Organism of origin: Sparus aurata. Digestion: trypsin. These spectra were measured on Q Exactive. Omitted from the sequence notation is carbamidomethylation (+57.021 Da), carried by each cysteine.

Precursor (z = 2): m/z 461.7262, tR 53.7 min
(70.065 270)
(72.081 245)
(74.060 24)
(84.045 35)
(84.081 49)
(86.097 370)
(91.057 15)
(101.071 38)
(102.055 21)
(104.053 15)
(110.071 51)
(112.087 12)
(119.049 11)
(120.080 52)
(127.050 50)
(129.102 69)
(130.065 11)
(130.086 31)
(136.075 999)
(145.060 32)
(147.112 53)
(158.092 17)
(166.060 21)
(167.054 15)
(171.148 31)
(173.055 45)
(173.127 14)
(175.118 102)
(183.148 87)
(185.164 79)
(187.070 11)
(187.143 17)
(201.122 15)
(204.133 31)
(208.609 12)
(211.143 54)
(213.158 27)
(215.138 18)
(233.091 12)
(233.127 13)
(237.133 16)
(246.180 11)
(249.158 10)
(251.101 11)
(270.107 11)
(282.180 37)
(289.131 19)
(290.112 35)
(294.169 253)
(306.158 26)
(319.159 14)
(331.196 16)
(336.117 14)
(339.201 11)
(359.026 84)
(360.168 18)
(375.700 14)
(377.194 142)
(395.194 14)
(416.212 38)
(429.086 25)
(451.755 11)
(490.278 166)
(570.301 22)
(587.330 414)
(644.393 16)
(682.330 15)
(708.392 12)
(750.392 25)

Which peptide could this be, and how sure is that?
GDYPLAMR
How sure: 99%

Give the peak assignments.
175.118 (y1) | 306.158 (y2) | 377.194 (y3) | 490.278 (y4) | 587.330 (y5) | 294.169 (y5^2) | 750.392 (y6) | 375.700 (y6^2) | 173.055 (b2) | 336.117 (b3) | 158.092 (y1-17) | 289.131 (y2-17) | 360.168 (y3-17) | 570.301 (y5-17) | 145.060 (a2) | 183.148 (int. PL-28) | 211.143 (int. PL) | 282.180 (int. PLA) | 70.065 (imm(P)) | 86.097 (imm(L/I)) | 104.053 (imm(M)) | 112.087 (imm(R-17)) | 136.075 (imm(Y))

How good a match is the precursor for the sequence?
Error 0.0 ppm vs. calculated m/z 461.7262.

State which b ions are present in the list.
b2 and b3.

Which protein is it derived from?
Stress-induced-phosphoprotein 1 (STIP1, A0A671U2K8), residues 401 to 408.

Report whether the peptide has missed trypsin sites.
It has none.